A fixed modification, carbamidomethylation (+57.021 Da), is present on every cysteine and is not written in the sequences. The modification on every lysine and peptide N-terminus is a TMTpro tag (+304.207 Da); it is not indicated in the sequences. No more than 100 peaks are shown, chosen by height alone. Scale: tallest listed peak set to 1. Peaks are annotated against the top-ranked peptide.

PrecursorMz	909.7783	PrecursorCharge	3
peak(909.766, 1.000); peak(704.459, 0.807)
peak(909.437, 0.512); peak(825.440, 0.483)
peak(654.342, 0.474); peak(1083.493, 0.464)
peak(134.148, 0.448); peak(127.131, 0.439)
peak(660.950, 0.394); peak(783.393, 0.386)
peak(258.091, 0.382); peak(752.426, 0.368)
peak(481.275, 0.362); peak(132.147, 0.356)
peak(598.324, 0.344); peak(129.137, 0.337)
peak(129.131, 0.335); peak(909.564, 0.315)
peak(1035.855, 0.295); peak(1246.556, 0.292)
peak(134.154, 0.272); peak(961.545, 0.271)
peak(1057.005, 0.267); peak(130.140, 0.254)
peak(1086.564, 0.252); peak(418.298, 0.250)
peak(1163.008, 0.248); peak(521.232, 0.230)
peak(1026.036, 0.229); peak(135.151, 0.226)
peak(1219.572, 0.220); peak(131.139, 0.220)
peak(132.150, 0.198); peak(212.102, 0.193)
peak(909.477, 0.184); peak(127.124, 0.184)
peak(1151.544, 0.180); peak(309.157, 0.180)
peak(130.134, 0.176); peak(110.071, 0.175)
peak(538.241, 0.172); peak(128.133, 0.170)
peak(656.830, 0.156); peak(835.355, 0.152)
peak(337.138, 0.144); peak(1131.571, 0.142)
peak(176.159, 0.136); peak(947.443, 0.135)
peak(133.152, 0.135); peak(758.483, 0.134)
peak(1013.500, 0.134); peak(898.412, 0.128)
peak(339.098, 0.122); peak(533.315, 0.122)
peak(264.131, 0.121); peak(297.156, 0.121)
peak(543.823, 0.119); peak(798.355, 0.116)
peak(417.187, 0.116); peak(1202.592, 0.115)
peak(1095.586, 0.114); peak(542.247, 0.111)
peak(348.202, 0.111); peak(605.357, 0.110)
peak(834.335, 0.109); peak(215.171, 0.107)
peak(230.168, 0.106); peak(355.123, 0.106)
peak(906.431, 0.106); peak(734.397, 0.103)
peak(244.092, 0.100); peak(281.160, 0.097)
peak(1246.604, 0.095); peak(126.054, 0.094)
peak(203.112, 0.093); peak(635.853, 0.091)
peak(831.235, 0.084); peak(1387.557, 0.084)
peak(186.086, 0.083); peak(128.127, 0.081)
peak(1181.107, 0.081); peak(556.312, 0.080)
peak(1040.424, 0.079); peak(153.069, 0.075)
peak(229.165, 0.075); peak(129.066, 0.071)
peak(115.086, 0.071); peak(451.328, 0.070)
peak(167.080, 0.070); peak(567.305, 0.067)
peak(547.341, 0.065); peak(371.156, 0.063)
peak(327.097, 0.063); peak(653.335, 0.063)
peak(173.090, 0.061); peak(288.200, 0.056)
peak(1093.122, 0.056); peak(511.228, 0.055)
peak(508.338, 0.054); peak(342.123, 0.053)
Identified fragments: 451.328 = y1; 508.338 = y2; 704.459 = y4; 961.545 = y6; 481.275 = y6++; 567.305 = b2; 654.342 = b3; 783.393 = b4; 898.412 = b5; 1083.493 = b7; 1246.556 = b8; 309.157 = int PPN; 521.232 = int PDPPN; 127.124 = reporter ion; 127.131 = reporter ion; 128.127 = reporter ion; 128.133 = reporter ion; 129.131 = reporter ion; 129.137 = reporter ion; 130.134 = reporter ion; 130.140 = reporter ion; 131.139 = reporter ion; 132.147 = reporter ion; 132.150 = reporter ion; 133.152 = reporter ion; 134.148 = reporter ion; 134.154 = reporter ion; 135.151 = reporter ion
Peptide: DFSEDQGYPDPPNPCPVGK
ID confidence: near certain, 99%
Modifications: only the fixed ones; Precursor error: -0.5 ppm; Explained intensity: 40%; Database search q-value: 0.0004; Protein match: Neuroendocrine protein 7B2 (SCG5, P05408); Residues: 106-124; Protein's organism: Homo sapiens

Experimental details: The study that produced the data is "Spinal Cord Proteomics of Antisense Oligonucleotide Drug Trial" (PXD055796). Species of origin: Homo sapiens. The sample: run type: fraction series; material: spinal cord tissue; extract: high-pH reversed-phase peptide fraction; fraction: 55. For digestion, trypsin was used. MS/MS on Orbitrap Astral, fragmentation by HCD.